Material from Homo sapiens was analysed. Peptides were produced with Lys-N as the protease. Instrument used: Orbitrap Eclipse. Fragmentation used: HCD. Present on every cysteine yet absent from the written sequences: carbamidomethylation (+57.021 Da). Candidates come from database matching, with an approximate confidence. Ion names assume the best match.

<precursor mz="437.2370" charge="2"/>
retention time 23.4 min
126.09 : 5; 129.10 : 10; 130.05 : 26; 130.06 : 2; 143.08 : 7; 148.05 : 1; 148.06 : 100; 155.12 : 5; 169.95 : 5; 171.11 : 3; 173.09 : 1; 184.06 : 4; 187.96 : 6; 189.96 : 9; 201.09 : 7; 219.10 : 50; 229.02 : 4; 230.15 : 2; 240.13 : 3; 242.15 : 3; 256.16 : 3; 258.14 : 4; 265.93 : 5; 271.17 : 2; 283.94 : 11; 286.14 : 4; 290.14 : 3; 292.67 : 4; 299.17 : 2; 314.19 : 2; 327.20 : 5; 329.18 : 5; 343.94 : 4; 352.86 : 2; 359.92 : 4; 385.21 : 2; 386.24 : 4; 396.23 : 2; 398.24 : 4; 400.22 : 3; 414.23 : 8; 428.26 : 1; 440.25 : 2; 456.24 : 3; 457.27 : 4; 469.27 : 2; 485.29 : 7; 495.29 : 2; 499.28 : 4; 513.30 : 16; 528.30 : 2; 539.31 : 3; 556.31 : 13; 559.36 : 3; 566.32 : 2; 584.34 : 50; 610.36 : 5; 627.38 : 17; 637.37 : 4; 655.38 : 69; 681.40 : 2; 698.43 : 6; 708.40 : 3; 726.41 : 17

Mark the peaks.
148.06 is y1 +E, 219.10 is y2 +A, 290.14 is y3 +A, 258.14 is b2 +KE, 414.23 is b4 +GV, 513.30 is b5 +V, 584.34 is b6 +A, 292.67 is b6^2+, 655.38 is b7 +A, 726.41 is b8 +A, 130.05 is y1-18, 201.09 is y2-18, 240.13 is b2-18, 396.23 is b4-18, 495.29 is b5-18, 637.37 is b7-18, 708.40 is b8-18, 230.15 is a2, 386.24 is a4, 627.38 is a7, 143.08 is AA internal, 171.11 is VA internal, 242.15 is VAA internal, 256.16 is GVV internal, 286.14 is EGV internal, 327.20 is GVVA internal, 385.21 is EGVV internal

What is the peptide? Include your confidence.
{"KEGVVAAAE": 0.99}